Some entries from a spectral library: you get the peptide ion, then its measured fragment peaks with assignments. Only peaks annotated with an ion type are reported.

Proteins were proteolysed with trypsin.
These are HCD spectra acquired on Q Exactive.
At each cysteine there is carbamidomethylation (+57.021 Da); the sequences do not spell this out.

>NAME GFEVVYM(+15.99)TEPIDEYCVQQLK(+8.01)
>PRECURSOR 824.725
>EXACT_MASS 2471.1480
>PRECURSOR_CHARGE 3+
m/z	Height	ion
101.071	122	Q immonium
102.056	480	E immonium
120.081	732	F immonium
136.076	933	Y immonium
137.116	182	y1-18
155.128	326	y1
177.103	999	a2
183.149	516	internal-PI-28
205.098	752	b2
211.144	174	internal-PI
257.126	114	internal-QQ
268.212	180	y2
311.107	124	internal-YM(+15.99)
326.171	121	internal-PID
334.140	736	b3
378.259	120	y3-18
396.269	106	y3
433.207	330	b4
507.301	132	y4-17
524.330	329	y4
541.198	132	internal-YM(+15.99)TE
623.397	360	y5
783.419	165	y6
1190.557	339	y9
Probability: 0.98

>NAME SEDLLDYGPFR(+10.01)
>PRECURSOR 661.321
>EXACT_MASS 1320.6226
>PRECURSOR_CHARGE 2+
m/z	Height	ion
120.081	161	F immonium
136.076	113	Y immonium
185.129	102	y1
189.087	200	a2
217.083	464	b2
332.111	999	b3
486.269	167	y4
649.329	530	y5
764.356	435	y6
877.430	306	y7
Probability: 0.99